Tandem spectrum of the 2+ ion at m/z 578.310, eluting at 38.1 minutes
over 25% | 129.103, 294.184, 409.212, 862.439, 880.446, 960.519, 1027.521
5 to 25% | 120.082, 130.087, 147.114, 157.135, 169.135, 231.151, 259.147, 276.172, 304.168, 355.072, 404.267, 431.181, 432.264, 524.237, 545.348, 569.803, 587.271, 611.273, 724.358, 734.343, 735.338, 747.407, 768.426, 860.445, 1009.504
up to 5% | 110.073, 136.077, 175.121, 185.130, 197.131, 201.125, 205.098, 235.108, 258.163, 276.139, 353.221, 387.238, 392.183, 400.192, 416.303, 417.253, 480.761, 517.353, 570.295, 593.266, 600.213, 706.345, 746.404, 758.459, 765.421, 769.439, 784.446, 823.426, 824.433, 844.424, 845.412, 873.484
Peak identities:
  147.114 y1+ +K
  294.184 y2+ +F
  409.212 y3+ +N[Deamidated]
  524.237 y4+ +D
  611.273 y5+ +S
  724.358 y6+ +L
  823.426 y7+ +V
  880.446 y8+ +G
  1027.521 y9+ +F
  276.172 b2+ +KF
  432.264 b4+ +GV
  545.348 b5+ +L
  747.407 b7+ +SD
  862.439 b8+ +N[Deamidated]
  1009.504 b9+ +F
  129.103 y1-H2O+
  130.087 y1-NH3+
  392.183 y3-NH3+
  593.266 y5-H2O+
  706.345 y6-H2O+
  258.163 b2-H2O+
  259.147 b2-NH3+
  844.424 b8-H2O+
  845.412 b8-NH3+
  404.267 a4+
  517.353 a5+
  569.803 prec-NH3++
  201.125 LS internal
  205.098 FG internal
  304.168 FGV internal
  417.253 FGVL internal
  431.181 LSDN[Deamidated] internal
  120.082 Imm-F
First choice: KFGVLSDN[Deamidated]FK, 0.99
Molecular formula: C54H82N12O16; Theoretical neutral mass: 1154.5972 Da; Intensity explained: 76%; Bond coverage: 9 of 9; Species: Homo sapiens; Observed mass: 1154.605 Da; Residues the ladder does not order: none

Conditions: Species sampled: Homo sapiens. Proteins were cut into peptides with trypsin. Acquired with HCD fragmentation.